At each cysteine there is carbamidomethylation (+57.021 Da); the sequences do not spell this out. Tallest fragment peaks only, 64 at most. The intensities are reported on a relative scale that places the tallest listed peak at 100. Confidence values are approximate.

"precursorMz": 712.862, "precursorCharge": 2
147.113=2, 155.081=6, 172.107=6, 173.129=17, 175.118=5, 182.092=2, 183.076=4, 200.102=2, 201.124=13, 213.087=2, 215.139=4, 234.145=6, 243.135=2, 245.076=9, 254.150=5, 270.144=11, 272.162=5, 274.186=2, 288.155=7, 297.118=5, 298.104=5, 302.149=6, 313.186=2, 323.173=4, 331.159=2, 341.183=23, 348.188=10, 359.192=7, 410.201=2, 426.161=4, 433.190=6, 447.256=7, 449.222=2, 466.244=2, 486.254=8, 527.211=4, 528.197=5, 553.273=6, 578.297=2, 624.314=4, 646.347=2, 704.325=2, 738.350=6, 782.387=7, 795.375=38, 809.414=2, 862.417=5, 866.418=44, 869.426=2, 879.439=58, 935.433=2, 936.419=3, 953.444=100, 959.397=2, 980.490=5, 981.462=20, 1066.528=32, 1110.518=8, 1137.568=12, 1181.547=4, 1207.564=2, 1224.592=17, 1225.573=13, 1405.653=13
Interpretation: SLSALSAGNASYGAR
Assignment confidence: secure, 99%
PTMs: none
Elemental formula: C59H97N19O22
Calculated mass: 1423.7056 Da
Explained intensity: 58%
Backbone bonds with an ion: 11 of 14
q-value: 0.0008
Species: Trichoplusia ni
Measured neutral mass: 1423.709 Da
Stretches of unproven order: S1-L2, Y12-A14
Identified fragments:
147.113=2 [unassigned], 155.081=6 [unassigned], 172.107=6 [unassigned], 173.129=17 [a_2], 175.118=5 [y_1], 182.092=2 [unassigned], 183.076=4 [unassigned], 200.102=2 [unassigned], 201.124=13 [b_2], 213.087=2 [unassigned], 215.139=4 [unassigned], 234.145=6 [unassigned], 243.135=2 [unassigned], 245.076=9 [unassigned], 254.150=5 [LSA-H2O internal], 270.144=11 [b_3-H2O], 272.162=5 [LSA internal], 274.186=2 [unassigned], 288.155=7 [b_3], 297.118=5 [unassigned], 298.104=5 [unassigned], 302.149=6 [unassigned], 313.186=2 [unassigned], 323.173=4 [unassigned], 331.159=2 [unassigned], 341.183=23 [b_4-H2O], 348.188=10 [unassigned], 359.192=7 [b_4], 410.201=2 [unassigned], 426.161=4 [unassigned], 433.190=6 [unassigned], 447.256=7 [unassigned], 449.222=2 [unassigned], 466.244=2 [y_4], 486.254=8 [unassigned], 527.211=4 [unassigned], 528.197=5 [unassigned], 553.273=6 [y_5], 578.297=2 [unassigned], 624.314=4 [y_6], 646.347=2 [unassigned], 704.325=2 [unassigned], 738.350=6 [y_7], 782.387=7 [unassigned], 795.375=38 [y_8], 809.414=2 [unassigned], 862.417=5 [unassigned], 866.418=44 [y_9], 869.426=2 [unassigned], 879.439=58 [unassigned], 935.433=2 [y_10-H2O], 936.419=3 [y_10-NH3], 953.444=100 [y_10], 959.397=2 [unassigned], 980.490=5 [unassigned], 981.462=20 [unassigned], 1066.528=32 [y_11], 1110.518=8 [unassigned], 1137.568=12 [y_12], 1181.547=4 [unassigned], 1207.564=2 [y_13-NH3], 1224.592=17 [y_13], 1225.573=13 [unassigned], 1405.653=13 [unassigned]

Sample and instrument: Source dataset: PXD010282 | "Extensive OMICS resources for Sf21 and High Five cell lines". The study's record names Spodoptera frugiperda and Trichoplusia ni. Sample details: strain: High Five; material: cells; extract: tryptic peptides, high pH reversed-phase prefractionated; method: MaxQuant Andromeda peak list, HCD FTMS. The protein sample was treated with trypsin for digestion. The peak lists were processed by MaxQuant, which moves fragments of known charge to their 1+ m/z.